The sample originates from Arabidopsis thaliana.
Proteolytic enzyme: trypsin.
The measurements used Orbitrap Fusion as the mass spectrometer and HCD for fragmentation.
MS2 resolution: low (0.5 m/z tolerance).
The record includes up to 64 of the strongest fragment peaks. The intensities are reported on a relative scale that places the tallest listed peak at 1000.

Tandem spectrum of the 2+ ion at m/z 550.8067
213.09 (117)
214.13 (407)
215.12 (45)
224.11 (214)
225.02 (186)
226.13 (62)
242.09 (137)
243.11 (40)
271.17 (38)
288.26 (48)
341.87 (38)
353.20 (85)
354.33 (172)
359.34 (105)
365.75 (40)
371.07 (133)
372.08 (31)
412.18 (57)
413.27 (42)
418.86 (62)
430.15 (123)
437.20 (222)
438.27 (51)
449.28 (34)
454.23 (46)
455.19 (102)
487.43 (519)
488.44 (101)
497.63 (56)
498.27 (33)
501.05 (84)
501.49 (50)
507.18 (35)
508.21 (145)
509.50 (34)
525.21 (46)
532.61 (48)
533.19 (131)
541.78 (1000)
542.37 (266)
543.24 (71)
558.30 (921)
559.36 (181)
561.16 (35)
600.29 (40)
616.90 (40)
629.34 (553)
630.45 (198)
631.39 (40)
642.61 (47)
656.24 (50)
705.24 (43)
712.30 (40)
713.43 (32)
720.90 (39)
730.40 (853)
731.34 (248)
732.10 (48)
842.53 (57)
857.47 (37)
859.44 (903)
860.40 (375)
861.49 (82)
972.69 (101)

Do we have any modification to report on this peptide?
No.

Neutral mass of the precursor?
1099.599 Da, which is the difference m/z − 1.00728 multiplied by 2.

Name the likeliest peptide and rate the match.
QLETAAGAAIR, 99%

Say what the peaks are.
214.13 is a2+, 224.11 is b2-H2O+, 242.09 is b2+, 271.17 is y2-NH3+, 288.26 is y2+, 353.20 is b3-H2O+, 354.33 is b3-NH3+, 359.34 is y3+, 365.75 is y8++, 371.07 is b3+, 372.08 is b3+ isotope, 412.18 is y4-H2O+, 430.15 is y4+, 454.23 is b4-H2O+, 455.19 is b4-NH3+, 487.43 is y5+, 488.44 is y5+ isotope, 525.21 is b5-H2O+, 541.78 is prec-H2O++, 558.30 is y6+, 559.36 is y6+ isotope, 629.34 is y7+, 630.45 is y7+ isotope, 712.30 is y8-H2O+, 730.40 is y8+, 731.34 is y8+ isotope, 859.44 is y9+, 860.40 is y9+ isotope, 972.69 is y10+